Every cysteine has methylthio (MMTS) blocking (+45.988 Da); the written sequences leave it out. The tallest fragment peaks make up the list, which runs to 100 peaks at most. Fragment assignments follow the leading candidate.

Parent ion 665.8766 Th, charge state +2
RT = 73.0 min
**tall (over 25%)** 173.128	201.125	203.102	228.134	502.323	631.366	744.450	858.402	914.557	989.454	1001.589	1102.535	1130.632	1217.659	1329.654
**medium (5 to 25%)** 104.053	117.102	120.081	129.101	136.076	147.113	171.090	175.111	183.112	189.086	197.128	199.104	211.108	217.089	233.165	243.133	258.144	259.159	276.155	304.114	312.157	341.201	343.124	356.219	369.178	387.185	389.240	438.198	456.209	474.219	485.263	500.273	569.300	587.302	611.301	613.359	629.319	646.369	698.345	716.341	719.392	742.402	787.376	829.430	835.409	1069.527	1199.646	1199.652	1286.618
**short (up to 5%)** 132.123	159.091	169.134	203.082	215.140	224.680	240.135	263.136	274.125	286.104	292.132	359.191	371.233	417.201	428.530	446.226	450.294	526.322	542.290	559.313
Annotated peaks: y1 +K (147.113) | y2 +E (276.155) | y3 +L (389.240) | y4 +I (502.323) | y5 +E (631.366) | y6 +I (744.450) | y8 +GL (914.557) | y9 +S (1001.589) | y10 +E (1130.632) | y11 +S (1217.659) | b2 +IS (201.125) | b4 +ES (417.201) | b5 +G (474.219) | b6 +L (587.302) | b8 +IE (829.430) | y1-18 (129.101) | y2-18 (258.144) | y3-18 (371.233) | y5-18 (613.359) | y11-18 (1199.652) | b2-18 (183.112) | b3-18 (312.157) | b5-18 (456.209) | a2 (173.128) | a5 (446.226) | IE-28 internal (215.140) | IE internal (243.133) | SES-18 internal (286.104) | SES internal (304.114) | LIE internal (356.219) | ESGL internal (387.185) | EILE internal (485.263)
Assignment: ISESGLIEILEK - 99%
PTMs: none
Formula: C59H103N13O21
Theoretical neutral mass: 1329.7391 Da
Intensity explained: 55%
Bonds covered: 11 of 11
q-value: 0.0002

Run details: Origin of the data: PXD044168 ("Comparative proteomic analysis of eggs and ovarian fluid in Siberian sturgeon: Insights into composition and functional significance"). The sample was obtained from Acipenser baerii. Proteins were proteolysed with trypsin. Instrument for these spectra: Orbitrap Exploris 480.